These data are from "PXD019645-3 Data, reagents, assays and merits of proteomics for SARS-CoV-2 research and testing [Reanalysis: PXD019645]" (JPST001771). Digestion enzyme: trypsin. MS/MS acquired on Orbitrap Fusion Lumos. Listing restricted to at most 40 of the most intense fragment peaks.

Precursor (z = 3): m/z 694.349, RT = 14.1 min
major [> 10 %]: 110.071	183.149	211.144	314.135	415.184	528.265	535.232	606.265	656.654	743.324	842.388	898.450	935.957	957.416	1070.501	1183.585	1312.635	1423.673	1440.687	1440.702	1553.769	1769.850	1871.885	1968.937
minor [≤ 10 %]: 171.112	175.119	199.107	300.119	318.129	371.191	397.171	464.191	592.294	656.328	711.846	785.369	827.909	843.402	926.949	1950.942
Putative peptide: LPTDTLQELLDVHAAC[Carbamidomethyl]ER, very high
Monoisotopic mass: 2080.0259 Da; Matched intensity: 84%; Residues whose order the peaks leave open: C16-E17
Ions assigned: 743.324 (y6); 606.265 (y5); 957.416 (y8); 842.388 (y7); 1070.501 (y9); 535.232 (y4); 1312.635 (y11); 1769.850 (y15); 898.450 (b8); 656.654 (y17³⁺); 1440.687 (y12); 1183.585 (y10); 1553.769 (y13); 110.071 (imm H); 183.149 (a2); 935.957 (y16²⁺); 314.135 (int. PTD); 415.184 (int. PTDT); 211.144 (b2); 528.265 (b5); 171.112 (int. PT-CO); 300.119 (int. TDT-H2O); 175.119 (y1); 371.191 (int. LQE); 199.107 (int. PT); 711.846 (y12-H2O²⁺); 827.909 (y14²⁺); 656.328 (int. PTDTLQ); 592.294 (y10²⁺); 318.129 (int. TDT); 464.191 (y3); 926.949 (y16-H2O²⁺)